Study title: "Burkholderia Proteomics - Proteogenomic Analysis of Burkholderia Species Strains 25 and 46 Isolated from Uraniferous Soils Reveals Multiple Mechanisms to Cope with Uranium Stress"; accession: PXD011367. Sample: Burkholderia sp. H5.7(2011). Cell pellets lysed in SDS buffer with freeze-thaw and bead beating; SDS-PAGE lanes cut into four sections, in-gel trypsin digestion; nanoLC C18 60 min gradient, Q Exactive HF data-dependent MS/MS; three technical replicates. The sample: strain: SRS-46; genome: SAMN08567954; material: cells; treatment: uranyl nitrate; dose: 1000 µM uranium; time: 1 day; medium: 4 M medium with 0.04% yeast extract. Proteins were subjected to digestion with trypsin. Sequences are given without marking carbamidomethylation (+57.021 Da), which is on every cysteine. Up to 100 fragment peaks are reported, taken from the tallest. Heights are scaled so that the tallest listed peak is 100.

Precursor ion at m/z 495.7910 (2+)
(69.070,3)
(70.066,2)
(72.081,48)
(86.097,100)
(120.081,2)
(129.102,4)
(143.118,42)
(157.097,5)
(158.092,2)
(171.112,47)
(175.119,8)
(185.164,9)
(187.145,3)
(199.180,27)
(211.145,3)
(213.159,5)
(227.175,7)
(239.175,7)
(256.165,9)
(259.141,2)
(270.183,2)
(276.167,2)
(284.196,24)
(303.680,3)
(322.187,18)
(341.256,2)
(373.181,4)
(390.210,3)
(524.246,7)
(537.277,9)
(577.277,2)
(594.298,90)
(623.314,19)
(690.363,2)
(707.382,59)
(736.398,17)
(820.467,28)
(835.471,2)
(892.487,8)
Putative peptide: AVIIGFNTR
Assignment confidence: 99%
Elemental formula: C45H75N13O12 | Monoisotopic mass: 989.5658 Da | Mass error: +1.6 ppm | Explained intensity: 82% | Measured neutral mass: 989.567 Da | Order not fixed by the main ion series: A1-V2
Assigned peaks:
| m/z | ion |
|---|---|
| 86.097 | immonium L/I |
| 594.298 | y5 |
| 707.382 | y6 |
| 72.081 | immonium V |
| 171.112 | b2 |
| 143.118 | a2 |
| 820.467 | y7 |
| 199.180 | internal II-CO |
| 284.196 | b3 |
| 185.164 | internal VI-CO |
| 537.277 | y4 |
| 175.119 | y1 |
| 227.175 | internal II |
| 213.159 | internal VI |
| 373.181 | y3-NH3 |
| 390.210 | y3 |
| 577.277 | y5-NH3 |
| 259.141 | y2-NH3 |
| 276.167 | y2 |
| 120.081 | immonium F |
| 690.363 | y6-NH3 |
| 158.092 | y1-NH3 |
Probably mixed in: VGVIVSDFR (2+), giving b2 157.097, b3 256.165, y2 322.187, y4 524.246, y5 623.314, y6 736.398, y7 835.471, y8 892.487